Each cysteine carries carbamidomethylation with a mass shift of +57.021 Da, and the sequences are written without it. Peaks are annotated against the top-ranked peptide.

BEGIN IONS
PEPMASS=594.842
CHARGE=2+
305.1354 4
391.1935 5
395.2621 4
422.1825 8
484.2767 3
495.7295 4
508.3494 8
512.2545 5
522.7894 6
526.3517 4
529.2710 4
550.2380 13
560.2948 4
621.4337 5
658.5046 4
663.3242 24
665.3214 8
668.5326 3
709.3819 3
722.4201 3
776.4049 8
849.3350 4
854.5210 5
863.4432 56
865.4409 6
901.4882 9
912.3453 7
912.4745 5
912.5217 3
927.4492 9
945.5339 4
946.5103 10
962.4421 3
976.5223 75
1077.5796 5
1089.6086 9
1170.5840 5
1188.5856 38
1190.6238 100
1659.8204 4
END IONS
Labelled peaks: y8 at 976.5223, y7 at 863.4432, y5 at 663.3242, y4 at 550.2380, y9 at 1089.6086, y6 at 776.4049, y3 at 422.1825, b5-H2O at 508.3494, b6-H2O at 621.4337, b8 at 854.5210, b4-H2O at 395.2621, b5 at 526.3517
Proposed sequence: VLISILQSCR (confident, 99%)
Formula: C51H93N15O15S | Theoretical neutral mass: 1187.6696 Da | Intensity explained: 45% | Backbone bonds with an ion: 8 of 9 | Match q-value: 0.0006 | Neutral mass: 1187.669 Da | Order not shown by the fragments: C9-R10

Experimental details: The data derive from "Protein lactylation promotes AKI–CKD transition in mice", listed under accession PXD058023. This one is from Mus musculus. Conditions of this sample: material: kidney. Protein digestion was performed with trypsin. Run on timsTOF Pro. Fragments with a clear isotope pattern were recalculated as singly charged ions.